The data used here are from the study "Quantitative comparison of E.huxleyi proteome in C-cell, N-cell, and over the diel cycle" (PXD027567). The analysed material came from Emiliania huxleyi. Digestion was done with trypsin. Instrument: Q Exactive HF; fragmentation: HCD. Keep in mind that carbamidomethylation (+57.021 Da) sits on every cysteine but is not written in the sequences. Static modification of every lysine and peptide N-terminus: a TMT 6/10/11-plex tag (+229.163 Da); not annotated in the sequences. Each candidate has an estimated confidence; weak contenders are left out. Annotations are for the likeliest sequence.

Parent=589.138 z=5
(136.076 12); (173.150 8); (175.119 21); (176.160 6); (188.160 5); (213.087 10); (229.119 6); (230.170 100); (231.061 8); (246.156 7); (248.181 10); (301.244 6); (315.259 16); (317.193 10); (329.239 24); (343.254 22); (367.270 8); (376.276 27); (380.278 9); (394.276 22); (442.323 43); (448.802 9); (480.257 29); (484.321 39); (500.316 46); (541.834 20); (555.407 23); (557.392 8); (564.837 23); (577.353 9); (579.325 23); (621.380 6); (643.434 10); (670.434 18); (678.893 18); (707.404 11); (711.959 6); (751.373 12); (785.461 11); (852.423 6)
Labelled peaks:
- y1 +K, 376.276
- y2++ +K, 367.270
- y3++ +Y, 448.802
- y4++ +A, 484.321
- y5++ +D, 541.834
- y6++ +A, 577.353
- b1 +L, 343.254
- b3++ +SK, 394.276
- b5++ +PD, 500.316
- b6++ +E, 564.837
- b7++ +L, 621.380
- b8++ +D, 678.893
- b9++ +G, 707.404
- a1, 315.259
- PD internal, 213.087
- LD internal, 229.119
- Imm-Y, 136.076
- intact tag, 230.170
Proposed sequence: LSKPDELDGLM(ox)DADAYKK (90%)
PTMs: oxidation on M11
Calculated monoisotopic mass: 2940.6290 Da
Bonds covered: 13 of 17
Source protein: Glycine cleavage system H protein (EMIHUDRAFT_433753, R1DPK6)
Protein's organism: Emiliania huxleyi
Precursor neutral mass: 2940.654 Da
Stretches of unproven order: S2-K3, P4-D5, L10-D12